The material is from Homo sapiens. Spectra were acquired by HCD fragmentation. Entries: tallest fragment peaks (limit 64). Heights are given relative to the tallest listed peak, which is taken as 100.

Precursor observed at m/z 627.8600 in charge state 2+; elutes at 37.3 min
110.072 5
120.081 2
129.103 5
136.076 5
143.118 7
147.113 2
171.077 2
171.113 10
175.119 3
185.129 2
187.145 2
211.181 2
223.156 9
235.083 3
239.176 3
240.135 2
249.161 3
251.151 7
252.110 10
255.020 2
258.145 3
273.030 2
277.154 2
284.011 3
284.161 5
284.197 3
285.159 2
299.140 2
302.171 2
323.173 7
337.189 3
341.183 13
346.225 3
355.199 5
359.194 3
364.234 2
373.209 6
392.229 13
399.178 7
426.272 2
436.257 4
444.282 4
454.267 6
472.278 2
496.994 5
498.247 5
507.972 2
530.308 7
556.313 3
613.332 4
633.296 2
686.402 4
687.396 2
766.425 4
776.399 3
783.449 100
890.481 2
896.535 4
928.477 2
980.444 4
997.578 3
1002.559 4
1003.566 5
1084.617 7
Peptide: AVSTLPGVGQVAR
Assignment confidence: 99%
Formula: C54H95N17O17
Precursor error: -3.0 ppm
Backbone bonds with an ion: 7 of 12
Source protein: Kelch-like protein 29 (KLHL29, Q96CT2)
Observed mass: 1253.705 Da
Stretches of unproven order: A1-V2, G7-V8, G9-A12
Annotated peaks: 143.118 -> a2 | 171.113 -> b2 | 175.119 -> y1 | 240.135 -> b3-H2O | 258.145 -> b3 | 284.161 -> int STL-H2O | 302.171 -> int STL | 341.183 -> b4-H2O | 359.194 -> b4 | 392.229 -> y8++ | 444.282 -> a5 | 454.267 -> b5-H2O | 472.278 -> b5 | 530.308 -> y5 | 686.402 -> y7 | 766.425 -> y8-NH3 | 783.449 -> y8 | 896.535 -> y9 | 997.578 -> y10 | 1084.617 -> y11